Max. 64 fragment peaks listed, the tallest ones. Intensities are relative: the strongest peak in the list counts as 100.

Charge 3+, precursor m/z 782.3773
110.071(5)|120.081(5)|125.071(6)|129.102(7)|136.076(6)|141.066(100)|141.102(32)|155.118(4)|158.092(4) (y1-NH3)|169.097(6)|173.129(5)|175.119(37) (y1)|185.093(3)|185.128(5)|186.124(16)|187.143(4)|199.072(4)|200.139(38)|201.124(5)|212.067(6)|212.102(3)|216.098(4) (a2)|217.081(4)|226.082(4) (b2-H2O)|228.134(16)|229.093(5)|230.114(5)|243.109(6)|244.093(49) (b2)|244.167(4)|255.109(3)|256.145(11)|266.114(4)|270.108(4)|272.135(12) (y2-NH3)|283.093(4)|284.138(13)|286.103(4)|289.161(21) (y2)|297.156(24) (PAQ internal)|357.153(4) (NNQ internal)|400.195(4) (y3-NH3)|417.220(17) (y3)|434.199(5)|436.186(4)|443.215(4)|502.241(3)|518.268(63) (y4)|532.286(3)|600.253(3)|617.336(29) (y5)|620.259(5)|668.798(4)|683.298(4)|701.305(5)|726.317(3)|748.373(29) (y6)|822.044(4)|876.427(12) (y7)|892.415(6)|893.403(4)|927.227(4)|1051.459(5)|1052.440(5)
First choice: [Carbamidomethyl]-ADPAQTSDTLALNNQMVTQNR, probability 40%
Measured neutral mass: 2344.110 Da

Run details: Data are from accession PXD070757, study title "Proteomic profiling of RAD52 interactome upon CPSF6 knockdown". The sample was sourced from Homo sapiens. Recorded for this sample: strain: HEK293T; material: cells; genotype: control shRNA; treatment: RAD52-FLAG bait; extract: anti-FLAG immunoprecipitation. Protein digestion was performed with trypsin. Acquired on Q Exactive with HCD.